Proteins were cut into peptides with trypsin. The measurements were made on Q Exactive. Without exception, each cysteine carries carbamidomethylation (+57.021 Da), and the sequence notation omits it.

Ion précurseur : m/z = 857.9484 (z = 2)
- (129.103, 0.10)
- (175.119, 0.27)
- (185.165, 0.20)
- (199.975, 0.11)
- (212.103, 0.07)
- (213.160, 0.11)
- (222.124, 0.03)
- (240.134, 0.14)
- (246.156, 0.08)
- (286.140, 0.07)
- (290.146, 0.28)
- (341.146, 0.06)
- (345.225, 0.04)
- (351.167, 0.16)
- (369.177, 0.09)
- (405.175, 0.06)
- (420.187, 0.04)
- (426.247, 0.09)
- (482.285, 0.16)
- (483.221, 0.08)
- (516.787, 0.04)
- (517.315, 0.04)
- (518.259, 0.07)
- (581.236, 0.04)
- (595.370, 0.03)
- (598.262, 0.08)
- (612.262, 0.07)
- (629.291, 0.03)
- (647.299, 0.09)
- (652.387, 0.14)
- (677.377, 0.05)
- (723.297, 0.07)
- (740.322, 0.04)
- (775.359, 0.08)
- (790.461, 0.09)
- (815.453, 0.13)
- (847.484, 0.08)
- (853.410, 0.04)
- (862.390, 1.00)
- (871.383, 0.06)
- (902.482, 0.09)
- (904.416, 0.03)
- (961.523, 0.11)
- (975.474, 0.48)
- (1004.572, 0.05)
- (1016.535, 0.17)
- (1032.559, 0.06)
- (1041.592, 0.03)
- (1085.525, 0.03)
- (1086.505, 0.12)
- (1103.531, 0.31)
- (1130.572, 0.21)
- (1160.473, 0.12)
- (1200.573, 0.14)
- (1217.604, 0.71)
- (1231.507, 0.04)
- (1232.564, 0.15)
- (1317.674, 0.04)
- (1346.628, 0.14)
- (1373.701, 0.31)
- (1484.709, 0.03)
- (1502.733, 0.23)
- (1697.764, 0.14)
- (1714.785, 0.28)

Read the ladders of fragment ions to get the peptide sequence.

Neutral precursor mass: 1713.882 Da, from m/z 857.9484 at charge 2+.

The y-ion series, read from the C-terminus, with a start of 19.018 (water plus a proton):
y1 175.119: +156.101 = R
y2 246.156: +71.037 = A
y3 345.225: +99.069 = V
y4 482.285: +137.060 = H
y5 595.370: +113.085 = L/I
y6 652.387: +57.017 = G
y7 815.453: +163.066 = Y
y8 902.482: +87.029 = S
y9 1016.535: +114.053 = N
y10 1130.572: +114.037 = N
y11 1217.604: +87.032 = S
y? 1373.701: +156.097 = possibly R, or G + V
y? 1502.733: +129.032 = E
Gap from the last y ion to MH+: 212.16 = possibly L/I + V

What the steps support is [212.16]E[156.097]SNNSYGLHVAR; they leave the rest open. L stands for leucine or isoleucine, which have the same mass.

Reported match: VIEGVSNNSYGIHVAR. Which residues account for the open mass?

VI weighs 212.152, for the gap of 212.16.
GV weighs 156.090, for the gap of 156.097.
The whole peptide comes to 1713.880 Da, against 1713.882 measured.

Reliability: very high, 99%
Peak assignments: 1217.604 [y11], 1373.701 [y13], 175.119 [y1], 1502.733 [y14], 1130.572 [y10], 185.165 [a2], 1016.535 [y9], 482.285 [y4], 1200.573 [y11-NH3], 652.387 [y6], 815.453 [y7], 213.160 [b2], 902.482 [y8], 246.156 [y2], 286.140 [int(EGV)], 345.225 [y3], 595.370 [y5]